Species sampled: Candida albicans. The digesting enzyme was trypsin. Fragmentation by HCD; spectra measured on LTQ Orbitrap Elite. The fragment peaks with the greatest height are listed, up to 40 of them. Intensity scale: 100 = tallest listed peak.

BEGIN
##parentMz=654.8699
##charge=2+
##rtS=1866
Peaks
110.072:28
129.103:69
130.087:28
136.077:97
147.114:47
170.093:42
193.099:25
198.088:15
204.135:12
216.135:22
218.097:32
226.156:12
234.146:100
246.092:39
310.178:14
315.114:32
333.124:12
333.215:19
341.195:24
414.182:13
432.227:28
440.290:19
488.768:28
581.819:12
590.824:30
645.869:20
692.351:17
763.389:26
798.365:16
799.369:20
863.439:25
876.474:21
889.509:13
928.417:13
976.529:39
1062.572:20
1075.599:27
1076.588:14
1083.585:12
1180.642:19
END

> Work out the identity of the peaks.
110.07,imm(H)
129.10,y(1)-H2O
130.09,y(1)-NH3
147.11,y(1)
216.14,y(2)-H2O
226.16,b(2)
234.15,y(2)
333.22,y(3)
432.23,b(8) 2+
488.77,b(9) 2+
581.82,b(11) 2+
590.82,y(11) 2+
645.87,precursor-H2O 2+
863.44,b(8)
889.51,y(8)
976.53,b(9)
1075.60,b(10)
1083.59,y(10)
1180.64,y(11)

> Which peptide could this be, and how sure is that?
KPGHSLNELVSK
Posterior probability: 99%

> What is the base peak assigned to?
Identity of m/z 234.146: y(2) - the last 2 residues (SK), charge 1+.

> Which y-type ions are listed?
y1, y2, y3, y8, y10 and y11.